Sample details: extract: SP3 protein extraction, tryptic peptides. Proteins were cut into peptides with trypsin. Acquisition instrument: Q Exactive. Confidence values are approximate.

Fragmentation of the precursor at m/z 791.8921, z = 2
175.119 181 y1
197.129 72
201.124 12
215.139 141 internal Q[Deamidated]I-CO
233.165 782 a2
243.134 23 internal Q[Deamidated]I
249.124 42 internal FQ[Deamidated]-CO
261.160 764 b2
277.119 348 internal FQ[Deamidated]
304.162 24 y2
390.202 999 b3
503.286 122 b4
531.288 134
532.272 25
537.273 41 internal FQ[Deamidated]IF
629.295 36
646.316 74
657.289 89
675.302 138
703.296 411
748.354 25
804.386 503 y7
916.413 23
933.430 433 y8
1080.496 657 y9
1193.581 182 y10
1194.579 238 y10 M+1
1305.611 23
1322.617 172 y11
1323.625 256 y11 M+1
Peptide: IFQ[Deamidated]IFEGSNEIQ[Deamidated]R (prob. 95%) / IFQ[Deamidated]IFEGSN[Deamidated]EIQR (prob. 5%)
Localization is not certain.
Modifications: deamidation on Q3 and deamidation on Q12; Explained intensity: 85%; Neutral mass: 1581.770 Da